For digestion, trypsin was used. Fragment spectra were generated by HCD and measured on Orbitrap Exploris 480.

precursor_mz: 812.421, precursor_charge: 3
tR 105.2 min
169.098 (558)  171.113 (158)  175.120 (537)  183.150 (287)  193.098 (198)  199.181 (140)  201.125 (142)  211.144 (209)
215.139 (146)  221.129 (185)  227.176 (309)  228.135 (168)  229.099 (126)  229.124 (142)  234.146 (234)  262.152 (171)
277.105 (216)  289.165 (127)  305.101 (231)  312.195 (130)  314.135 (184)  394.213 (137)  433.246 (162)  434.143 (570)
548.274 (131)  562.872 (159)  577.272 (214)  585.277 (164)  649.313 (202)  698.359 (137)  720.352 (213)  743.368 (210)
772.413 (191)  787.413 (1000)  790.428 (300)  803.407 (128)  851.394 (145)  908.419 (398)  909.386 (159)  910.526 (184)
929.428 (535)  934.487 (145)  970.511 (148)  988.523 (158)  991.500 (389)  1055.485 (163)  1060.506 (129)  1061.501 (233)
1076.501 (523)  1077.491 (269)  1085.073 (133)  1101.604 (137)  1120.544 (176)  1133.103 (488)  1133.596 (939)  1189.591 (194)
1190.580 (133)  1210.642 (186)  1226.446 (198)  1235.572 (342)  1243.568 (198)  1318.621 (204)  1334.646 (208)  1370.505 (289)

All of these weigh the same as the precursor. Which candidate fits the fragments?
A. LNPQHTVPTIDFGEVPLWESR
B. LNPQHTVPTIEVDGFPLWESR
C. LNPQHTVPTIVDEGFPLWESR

The answer is C. The number of matched b and y ions is 10 for A, 12 for B and 14 for C.

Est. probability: 0.99
Peaks accounted for:
y1: 175.120
b2: 228.135
y2: 262.152
int. PTI: 312.195
y6++: 394.213
y4: 577.272
b7-H2O: 772.413
y6: 787.413
b7: 790.428
y7: 934.487
b9-H2O: 970.511
b9: 988.523
y8: 991.500
b10: 1101.604
y9: 1120.544
y10: 1235.572
y11: 1334.646